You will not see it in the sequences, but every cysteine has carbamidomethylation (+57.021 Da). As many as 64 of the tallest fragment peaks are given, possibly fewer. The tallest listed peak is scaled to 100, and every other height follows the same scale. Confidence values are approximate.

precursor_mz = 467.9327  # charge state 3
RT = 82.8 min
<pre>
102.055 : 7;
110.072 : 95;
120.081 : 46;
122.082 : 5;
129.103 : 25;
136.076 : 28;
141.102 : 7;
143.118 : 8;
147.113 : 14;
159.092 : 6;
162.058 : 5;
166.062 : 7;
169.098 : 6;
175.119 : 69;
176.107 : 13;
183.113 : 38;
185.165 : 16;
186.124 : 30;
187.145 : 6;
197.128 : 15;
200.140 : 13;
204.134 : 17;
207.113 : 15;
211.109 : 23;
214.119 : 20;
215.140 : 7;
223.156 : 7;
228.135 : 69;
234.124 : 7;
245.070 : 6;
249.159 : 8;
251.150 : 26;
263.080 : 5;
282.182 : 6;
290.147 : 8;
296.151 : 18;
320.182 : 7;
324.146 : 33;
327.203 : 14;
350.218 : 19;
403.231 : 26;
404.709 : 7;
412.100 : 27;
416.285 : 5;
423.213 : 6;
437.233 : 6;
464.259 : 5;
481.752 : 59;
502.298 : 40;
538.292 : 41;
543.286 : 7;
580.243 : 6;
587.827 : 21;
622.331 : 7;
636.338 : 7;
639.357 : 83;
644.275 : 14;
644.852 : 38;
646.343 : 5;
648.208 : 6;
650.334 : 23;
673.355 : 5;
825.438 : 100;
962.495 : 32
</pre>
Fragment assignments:
y1 +R: 175.119
y2 +D: 290.147
y3 +I: 403.231
y4 +V: 502.298
y5 +H: 639.357
y5^2: 320.182
y6 +W: 825.438
y7 +H: 962.495
y7^2: 481.752
y8^2 +L: 538.292
y9^2 +V: 587.827
y10^2 +N: 644.852
b2 +LN: 228.135
b3 +V: 327.203
y5-17: 622.331
y6-17^2: 404.709
y10-17^2: 636.338
b2-17: 211.109
a2: 200.140
int(NV-28): 186.124
int(NV): 214.119
int(LH-28): 223.156
int(LH): 251.150
int(HW-28): 296.151
int(HW): 324.146
int(VLH): 350.218
int(WHV): 423.213
int(LHW): 437.233
int(NVLH): 464.259
immonium H: 110.072
immonium W: 159.092
Peptide matches:
1) LNVLHWHVIDR (confident, 99%)
Calculated mass: 1400.7677 Da; Error: +6.1 ppm; Bonds covered: 10 of 10; Precursor neutral mass: 1400.776 Da; Residues whose order the peaks leave open: none

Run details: The sample analysed here came from Rosa x damascena. The sample: material: stem cell-derived exosome; extract: SDS-PAGE in-gel tryptic digest. Cleavage enzyme: trypsin. The peptides were measured on Q Exactive.